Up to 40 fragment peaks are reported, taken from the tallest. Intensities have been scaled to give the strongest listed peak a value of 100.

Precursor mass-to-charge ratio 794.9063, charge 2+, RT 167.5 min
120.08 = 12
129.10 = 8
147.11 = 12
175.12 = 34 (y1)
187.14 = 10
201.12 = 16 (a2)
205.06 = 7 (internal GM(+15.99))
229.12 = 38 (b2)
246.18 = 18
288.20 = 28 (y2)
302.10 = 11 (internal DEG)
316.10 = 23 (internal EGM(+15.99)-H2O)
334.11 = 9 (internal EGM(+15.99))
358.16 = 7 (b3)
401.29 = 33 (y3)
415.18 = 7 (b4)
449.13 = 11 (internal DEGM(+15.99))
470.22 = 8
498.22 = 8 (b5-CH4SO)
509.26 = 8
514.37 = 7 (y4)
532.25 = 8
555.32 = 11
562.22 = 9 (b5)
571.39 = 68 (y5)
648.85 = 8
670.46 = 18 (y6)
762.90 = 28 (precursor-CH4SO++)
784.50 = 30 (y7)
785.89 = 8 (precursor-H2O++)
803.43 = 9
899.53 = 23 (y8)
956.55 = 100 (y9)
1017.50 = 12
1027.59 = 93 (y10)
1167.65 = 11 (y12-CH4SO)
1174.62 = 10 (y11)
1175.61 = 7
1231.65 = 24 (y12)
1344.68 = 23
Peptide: LDEGM(+15.99)AGDNVGLLLR 0.99
PTMs: oxidation on M5
Elemental formula: C66H113N19O24S
Precursor mass error: +3.4 ppm
Share of listed intensity explained: 81%
Bonds covered: 13 of 14
Observed mass: 1587.798 Da
Termini: one end was not made by the enzyme
Order taken from the database: L1-D2

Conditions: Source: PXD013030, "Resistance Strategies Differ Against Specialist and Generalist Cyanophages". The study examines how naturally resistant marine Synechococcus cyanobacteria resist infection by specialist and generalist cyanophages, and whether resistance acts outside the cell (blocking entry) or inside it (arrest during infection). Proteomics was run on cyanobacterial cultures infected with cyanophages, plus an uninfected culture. The protein sample was treated with trypsin for digestion. Instrument: Q Exactive (fragmentation by HCD).